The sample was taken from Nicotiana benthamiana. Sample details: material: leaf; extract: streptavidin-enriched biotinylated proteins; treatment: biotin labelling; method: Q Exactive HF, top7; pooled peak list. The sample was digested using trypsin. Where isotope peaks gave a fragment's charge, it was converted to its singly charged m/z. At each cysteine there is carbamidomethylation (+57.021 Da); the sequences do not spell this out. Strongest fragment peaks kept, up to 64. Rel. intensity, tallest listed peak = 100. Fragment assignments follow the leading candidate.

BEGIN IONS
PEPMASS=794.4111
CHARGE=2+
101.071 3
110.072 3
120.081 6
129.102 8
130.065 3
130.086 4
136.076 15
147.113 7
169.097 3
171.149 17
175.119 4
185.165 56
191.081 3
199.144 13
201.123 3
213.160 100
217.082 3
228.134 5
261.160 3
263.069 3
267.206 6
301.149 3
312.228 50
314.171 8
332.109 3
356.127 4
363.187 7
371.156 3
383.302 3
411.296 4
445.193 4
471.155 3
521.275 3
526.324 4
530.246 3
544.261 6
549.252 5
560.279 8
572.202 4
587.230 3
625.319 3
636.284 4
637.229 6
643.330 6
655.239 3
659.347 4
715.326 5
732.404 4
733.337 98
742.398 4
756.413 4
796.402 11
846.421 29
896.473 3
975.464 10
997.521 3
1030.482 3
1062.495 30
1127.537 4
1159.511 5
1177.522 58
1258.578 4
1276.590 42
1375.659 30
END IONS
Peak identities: y1 +K = 147.113, y3 +SE = 363.187, y5 +GE = 549.252, y6 +S = 636.284, y7 +P = 733.337, y8 +L = 846.421, y9 +E = 975.464, y10 +S = 1062.495, y11 +D = 1177.522, y12 +V = 1276.590, y13 +V = 1375.659, b2 +IV = 213.160, b3 +V = 312.228, b4 +V = 411.296, b5 +D = 526.324, b7 +SE = 742.398, y1-H2O = 129.102, y1-NH3 = 130.086, y7-H2O = 715.326, y11-H2O = 1159.511, y12-H2O = 1258.578, a2 = 185.165, a4 = 383.302, int. VV-CO = 171.149, int. VV = 199.144, int. SE = 217.082, int. VVD = 314.171, int. DSE = 332.109, int. PSGE = 371.156, int. DSEL = 445.193, int. PSGESE = 587.230
Proposed peptide: IVVVDSELPSGESEK
Certainty: very high, 99%
Alternative assignments: none found
Monoisotopic mass: 1586.8039 Da | Bond coverage: 11 of 14 | Order taken from the database: I1-V2, G11-E12, S13-E14